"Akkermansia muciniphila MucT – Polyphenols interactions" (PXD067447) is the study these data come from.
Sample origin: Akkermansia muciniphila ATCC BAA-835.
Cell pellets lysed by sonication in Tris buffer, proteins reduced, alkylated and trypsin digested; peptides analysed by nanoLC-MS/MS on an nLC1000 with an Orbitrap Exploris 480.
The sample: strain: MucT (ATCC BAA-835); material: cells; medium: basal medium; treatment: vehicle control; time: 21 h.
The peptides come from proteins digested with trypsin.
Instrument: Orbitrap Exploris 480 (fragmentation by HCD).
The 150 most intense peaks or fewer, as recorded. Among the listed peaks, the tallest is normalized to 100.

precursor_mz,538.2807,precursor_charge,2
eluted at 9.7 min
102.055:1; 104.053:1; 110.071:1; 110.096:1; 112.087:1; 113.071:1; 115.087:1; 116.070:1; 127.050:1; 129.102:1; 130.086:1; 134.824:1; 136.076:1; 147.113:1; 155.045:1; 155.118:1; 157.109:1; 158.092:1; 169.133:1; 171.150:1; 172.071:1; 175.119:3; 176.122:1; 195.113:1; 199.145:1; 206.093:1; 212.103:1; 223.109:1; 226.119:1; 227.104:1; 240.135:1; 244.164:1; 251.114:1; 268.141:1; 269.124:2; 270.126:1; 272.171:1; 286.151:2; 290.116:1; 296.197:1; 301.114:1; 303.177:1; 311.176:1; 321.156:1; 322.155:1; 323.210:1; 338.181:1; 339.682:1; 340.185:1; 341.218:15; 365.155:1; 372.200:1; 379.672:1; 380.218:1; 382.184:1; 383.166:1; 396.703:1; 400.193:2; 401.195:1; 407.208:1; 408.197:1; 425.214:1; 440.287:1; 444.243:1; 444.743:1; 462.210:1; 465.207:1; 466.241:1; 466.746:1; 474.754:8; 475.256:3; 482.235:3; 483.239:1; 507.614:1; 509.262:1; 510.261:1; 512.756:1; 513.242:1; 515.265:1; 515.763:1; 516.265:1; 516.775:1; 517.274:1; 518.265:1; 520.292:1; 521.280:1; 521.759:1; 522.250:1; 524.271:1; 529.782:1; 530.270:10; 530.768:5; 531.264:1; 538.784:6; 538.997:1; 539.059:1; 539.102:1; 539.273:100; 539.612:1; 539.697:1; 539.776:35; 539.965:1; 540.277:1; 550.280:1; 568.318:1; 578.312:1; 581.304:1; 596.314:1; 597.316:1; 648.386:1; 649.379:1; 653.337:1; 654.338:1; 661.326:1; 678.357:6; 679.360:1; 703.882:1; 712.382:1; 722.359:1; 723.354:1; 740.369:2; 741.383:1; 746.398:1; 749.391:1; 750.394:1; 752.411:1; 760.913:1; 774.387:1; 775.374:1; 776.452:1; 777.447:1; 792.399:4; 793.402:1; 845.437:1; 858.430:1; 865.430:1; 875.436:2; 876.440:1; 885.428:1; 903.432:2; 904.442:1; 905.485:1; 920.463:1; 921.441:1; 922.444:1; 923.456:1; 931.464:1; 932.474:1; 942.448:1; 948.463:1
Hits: no reliable match
Precursor neutral mass: 1074.547 Da